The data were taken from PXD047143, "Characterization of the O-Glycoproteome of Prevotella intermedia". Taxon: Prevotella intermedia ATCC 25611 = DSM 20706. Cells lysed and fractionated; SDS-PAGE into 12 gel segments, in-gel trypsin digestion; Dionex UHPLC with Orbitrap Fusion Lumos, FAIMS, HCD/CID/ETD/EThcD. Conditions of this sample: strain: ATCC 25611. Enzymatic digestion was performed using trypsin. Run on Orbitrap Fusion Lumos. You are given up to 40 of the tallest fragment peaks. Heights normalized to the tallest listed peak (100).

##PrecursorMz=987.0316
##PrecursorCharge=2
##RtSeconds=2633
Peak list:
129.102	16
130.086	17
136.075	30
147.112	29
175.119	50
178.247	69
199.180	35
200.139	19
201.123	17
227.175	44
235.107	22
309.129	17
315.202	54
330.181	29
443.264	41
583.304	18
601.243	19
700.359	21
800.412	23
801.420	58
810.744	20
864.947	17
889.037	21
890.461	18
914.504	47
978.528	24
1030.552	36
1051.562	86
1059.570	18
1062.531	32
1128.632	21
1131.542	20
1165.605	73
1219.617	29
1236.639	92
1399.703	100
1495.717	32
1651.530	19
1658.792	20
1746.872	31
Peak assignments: [(175.12, "y1 +R"), (801.42, "y7"), (914.50, "y8 +L"), (1051.56, "y9 +H"), (1165.61, "y10 +N"), (583.30, "y10 2+"), (1236.64, "y11 +A"), (1399.70, "y12 +Y"), (700.36, "y12 2+"), (800.41, "y14 2+ +SL"), (1746.87, "y15 +F"), (227.18, "b2 +LI"), (1059.57, "b9"), (1219.62, "y11-NH3"), (864.95, "y15-H2O 2+"), (443.26, "b4-H2O"), (199.18, "a2"), (978.53, "precursor-NH3 2+"), (201.12, "int SL"), (235.11, "int FS"), (136.08, "Y immonium")]
Candidate peptides:
  LIFSLYANHLAAQQIDR | 99%
Modified residues: none | Molecular formula: C90H141N25O25 | Calculated monoisotopic mass: 1972.0530 Da | Mass error: -2.2 ppm | Matched intensity: 63% | Backbone bonds with an ion: 9 of 16 | Precursor neutral mass: 1972.049 Da